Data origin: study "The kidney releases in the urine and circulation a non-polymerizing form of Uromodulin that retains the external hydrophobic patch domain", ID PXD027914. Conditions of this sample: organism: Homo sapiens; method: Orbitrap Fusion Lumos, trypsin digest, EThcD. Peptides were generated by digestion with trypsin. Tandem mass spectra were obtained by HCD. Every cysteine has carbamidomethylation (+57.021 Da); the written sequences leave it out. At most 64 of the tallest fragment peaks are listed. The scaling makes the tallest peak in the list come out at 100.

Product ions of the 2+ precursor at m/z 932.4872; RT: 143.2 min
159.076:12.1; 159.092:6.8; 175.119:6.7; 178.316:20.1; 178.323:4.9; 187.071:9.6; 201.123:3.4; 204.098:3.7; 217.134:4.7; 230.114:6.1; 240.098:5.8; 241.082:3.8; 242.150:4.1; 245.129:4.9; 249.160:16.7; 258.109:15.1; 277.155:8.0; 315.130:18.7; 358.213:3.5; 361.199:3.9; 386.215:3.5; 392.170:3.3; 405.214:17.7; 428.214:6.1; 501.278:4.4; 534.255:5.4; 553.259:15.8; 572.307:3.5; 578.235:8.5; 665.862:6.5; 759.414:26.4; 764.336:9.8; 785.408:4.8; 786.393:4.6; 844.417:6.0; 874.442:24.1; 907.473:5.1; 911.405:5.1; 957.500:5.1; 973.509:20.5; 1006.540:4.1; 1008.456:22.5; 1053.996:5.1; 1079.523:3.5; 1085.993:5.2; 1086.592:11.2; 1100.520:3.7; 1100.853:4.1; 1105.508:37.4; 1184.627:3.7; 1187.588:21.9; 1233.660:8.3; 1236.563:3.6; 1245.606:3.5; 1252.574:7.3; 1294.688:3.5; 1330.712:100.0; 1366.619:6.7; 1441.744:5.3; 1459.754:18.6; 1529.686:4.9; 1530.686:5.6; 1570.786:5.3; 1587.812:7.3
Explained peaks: 175.119 (y(1)); 361.199 (y(2)); 759.414 (y(6)); 874.442 (y(7)); 973.509 (y(8)); 1086.592 (y(9)); 1233.660 (y(10)); 1330.712 (y(11)); 665.862 (y(11)^2); 1459.754 (y(12)); 1587.812 (y(13)); 277.155 (b(2)); 405.214 (b(3)); 534.255 (b(4)); 1441.744 (y(12)-H2O); 1570.786 (y(13)-NH3); 785.408 (y(13)-H2O^2); 249.160 (a(2)); 217.134 (int. PF-CO); 230.114 (int. QE-CO); 240.098 (int. QE-H2O); 242.150 (int. IQ); 245.129 (int. PF); 258.109 (int. QE); 358.213 (int. PFL); 572.307 (int. PFLVD); 159.092 (W immonium)
Peptide: YIQEPFLVDGELVWR
P(correct): 0.99
Mods: none | Elemental formula: C89H130N20O24 | Precursor mass error: +1.7 ppm | Explained intensity: 54% | Bond coverage: 10 of 14 | Observed mass: 1862.960 Da
Probably mixed in: DAQLLDTLEGEKKDPFM[+15.9949]LHYNFPPFSVGECGR (4+), giving 187.071 (b(2)); 315.130 (b(3)); 392.170 (y(3)); 428.214 (b(4)); 578.235 (y(5)); 764.336 (y(7)); 911.405 (y(8)); 1008.456 (y(9)); 1105.508 (y(10)); 1252.574 (y(11)); 1366.619 (y(12)); 1529.686 (y(13))